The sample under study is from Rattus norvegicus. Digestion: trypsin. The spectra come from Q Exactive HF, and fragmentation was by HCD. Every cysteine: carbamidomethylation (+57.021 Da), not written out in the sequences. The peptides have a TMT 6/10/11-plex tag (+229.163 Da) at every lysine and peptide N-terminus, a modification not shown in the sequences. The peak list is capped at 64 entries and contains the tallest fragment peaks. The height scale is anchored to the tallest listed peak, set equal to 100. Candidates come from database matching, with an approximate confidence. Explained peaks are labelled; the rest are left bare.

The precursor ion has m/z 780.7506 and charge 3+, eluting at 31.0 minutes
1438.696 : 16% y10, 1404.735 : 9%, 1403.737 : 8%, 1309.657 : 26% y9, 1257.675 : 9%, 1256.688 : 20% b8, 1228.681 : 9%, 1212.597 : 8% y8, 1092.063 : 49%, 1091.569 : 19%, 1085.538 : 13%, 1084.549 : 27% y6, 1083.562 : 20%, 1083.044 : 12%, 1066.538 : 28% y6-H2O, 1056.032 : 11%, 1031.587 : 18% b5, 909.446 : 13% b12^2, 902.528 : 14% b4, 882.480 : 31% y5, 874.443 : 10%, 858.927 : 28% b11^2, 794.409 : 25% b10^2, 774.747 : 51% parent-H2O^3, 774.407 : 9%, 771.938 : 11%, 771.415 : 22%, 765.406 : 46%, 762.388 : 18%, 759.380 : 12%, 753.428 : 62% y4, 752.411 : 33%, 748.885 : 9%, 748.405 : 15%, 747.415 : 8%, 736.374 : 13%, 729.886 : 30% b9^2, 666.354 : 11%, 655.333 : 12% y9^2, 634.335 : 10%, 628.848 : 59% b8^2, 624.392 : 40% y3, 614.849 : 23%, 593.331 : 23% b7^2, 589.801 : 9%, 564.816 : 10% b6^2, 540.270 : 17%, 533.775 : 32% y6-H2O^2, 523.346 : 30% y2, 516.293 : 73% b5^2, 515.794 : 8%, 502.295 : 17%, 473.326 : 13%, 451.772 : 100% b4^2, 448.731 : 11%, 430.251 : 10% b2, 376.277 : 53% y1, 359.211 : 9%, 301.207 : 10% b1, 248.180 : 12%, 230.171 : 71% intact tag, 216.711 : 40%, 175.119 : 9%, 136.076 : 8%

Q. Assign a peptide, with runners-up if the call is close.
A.
  AEKDEPGAW(ox)EETFK, probability 0.90

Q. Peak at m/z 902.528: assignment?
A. At m/z 902.528 the ion is b4, which denotes the first 4 residues (AEKD), charge 1+.

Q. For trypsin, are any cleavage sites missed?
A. 1, after K3.

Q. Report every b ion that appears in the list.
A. b1, b2, b4, b5, b6, b7, b8, b9, b10, b11 and b12.

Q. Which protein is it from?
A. Glucosidase II alpha subunit (Ganab, D3ZAN3), residues 240 to 253; number of other genes with the same peptide: 1.